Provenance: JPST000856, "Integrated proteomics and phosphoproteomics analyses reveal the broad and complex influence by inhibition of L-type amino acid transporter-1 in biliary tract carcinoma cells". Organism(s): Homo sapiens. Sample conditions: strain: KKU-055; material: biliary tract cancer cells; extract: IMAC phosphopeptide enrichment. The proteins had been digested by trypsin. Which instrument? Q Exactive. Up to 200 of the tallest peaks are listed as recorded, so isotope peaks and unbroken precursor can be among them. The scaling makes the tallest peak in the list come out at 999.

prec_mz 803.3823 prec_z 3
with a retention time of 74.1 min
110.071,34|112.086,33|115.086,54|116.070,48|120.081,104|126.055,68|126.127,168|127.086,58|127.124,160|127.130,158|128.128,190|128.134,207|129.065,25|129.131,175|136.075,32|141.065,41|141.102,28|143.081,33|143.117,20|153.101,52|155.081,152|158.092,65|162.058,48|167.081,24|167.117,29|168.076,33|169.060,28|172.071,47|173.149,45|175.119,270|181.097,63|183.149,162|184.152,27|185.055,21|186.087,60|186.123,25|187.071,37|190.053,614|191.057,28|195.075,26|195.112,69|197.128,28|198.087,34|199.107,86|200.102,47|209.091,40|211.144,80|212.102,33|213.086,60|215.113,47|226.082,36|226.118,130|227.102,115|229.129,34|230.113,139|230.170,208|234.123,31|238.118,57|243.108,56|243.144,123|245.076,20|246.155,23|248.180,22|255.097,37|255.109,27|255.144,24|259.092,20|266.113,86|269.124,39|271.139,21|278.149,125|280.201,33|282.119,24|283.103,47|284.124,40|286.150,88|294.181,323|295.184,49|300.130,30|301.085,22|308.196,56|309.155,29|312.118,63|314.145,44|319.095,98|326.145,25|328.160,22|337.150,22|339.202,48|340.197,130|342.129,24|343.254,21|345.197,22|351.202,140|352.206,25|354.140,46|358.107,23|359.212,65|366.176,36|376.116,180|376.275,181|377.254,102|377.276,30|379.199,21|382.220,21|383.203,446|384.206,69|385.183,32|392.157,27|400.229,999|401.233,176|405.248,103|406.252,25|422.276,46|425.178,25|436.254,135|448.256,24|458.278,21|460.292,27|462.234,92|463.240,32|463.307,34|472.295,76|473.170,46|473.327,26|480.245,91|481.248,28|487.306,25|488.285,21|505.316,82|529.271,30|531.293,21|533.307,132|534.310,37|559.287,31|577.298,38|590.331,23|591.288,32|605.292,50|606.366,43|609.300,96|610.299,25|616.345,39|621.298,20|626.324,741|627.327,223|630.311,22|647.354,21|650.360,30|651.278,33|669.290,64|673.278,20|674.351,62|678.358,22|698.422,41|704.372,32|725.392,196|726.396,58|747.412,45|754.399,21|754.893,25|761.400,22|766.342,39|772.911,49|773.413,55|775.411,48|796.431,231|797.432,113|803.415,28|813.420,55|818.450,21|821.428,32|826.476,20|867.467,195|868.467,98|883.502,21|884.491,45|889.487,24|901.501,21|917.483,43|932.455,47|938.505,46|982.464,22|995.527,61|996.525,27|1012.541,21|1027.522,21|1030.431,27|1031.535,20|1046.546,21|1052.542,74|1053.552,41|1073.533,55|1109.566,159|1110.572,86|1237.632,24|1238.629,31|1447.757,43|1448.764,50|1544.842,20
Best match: [Acetyl]-M[Oxidation]EGPLT[Phospho]PPPLQGGGAAAVPEPGAR
Reliability: 0.99
Monoisotopic mass: 2407.1243 Da; Explained intensity: 65%; Bonds covered: 19 of 23; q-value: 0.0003; Precursor neutral mass: 2407.125 Da; Order not fixed by the main ion series: L5-P7, P9-L10, P21-G22
Ion assignments: y(4) 400.23 | y(6) 626.32 | b(1) 190.05 | y(4)-NH3 383.20 | y(1) 175.12 | y(8) 796.43 | y(6)+i 627.33 | reporter ion 128.13 | y(7) 725.39 | y(9) 867.47 | reporter ion 128.13 | b(3) 376.12 | y(4)+i 401.23 | reporter ion 129.13 | reporter ion 126.13 | int. PL-CO 183.15 | reporter ion 127.12 | y(13) 1109.57 | reporter ion 127.13 | int. GP 155.08 | int. PPLQ 436.25 | int. PPPLQ 533.31 | int. PGA 226.12 | int. PE 227.10 | y(8)+i 797.43 | int. PPPL 405.25 | b(2) 319.10 | y(9)+i 868.47 | y(6)-NH3 609.30 | y(3)-NH3 286.15 | int. EGP-H2O 266.11 | y(13)+i 1110.57 | int. PE-CO 199.11 | int. PL 211.14 | y(12) 1052.54 | y(4)-NH3+i 384.21 | int. PP 195.11 | y(1)-NH3 158.09 | b(6)-H3PO4 669.29 | b(3)-CH4SO 312.12 | y(11) 995.53 | int. QG 186.09 | y(7)+i 726.40 | int. GP-CO 127.09 | int. QGG 243.11 | int. PPL 308.20 | y(17)²⁺+i 773.41 | b(10)-H3PO4 1073.53 | int. AA-CO 115.09 | y(16)+i 1448.76 | y(17)²⁺ 772.91 | a(1) 162.06 | int. PLQ 339.20 | int. GAA 200.10 | int. GGG 172.07 | b(4) 473.17 | y(10) 938.51 | y(16) 1447.76 | y(12)+i 1053.55 | int. PE-H2O 209.09 | int. EGP 284.12 | b(7)-H3PO4 766.34 | b(2)-CH4SO 255.10 | int. PPPLQ+i 534.31 | int. EG 187.07 | y(2)-NH3 229.13 | immonium R-NH3 112.09 | int. AA 143.08 | y(14)+i 1238.63 | int. QGGG 300.13 | y(5) 529.27 | int. PP-CO 167.12 | int. VP 197.13 | int. EG-H2O 169.06 | b(1)+i 191.06 | int. PLT[Phospho] 392.16 | y(11)+i 996.53 | int. PL-CO+i 184.15 | int. GA 129.07 | int. PPPL+i 406.25 | y(6)-NH3+i 610.30 | y(14) 1237.63 | b(3)-H2O 358.11 | int. PPPLQG 590.33 | y(2) 246.16 | b(2)-H2O 301.09 | int. GAAA 271.14 | y(4)-H2O 382.22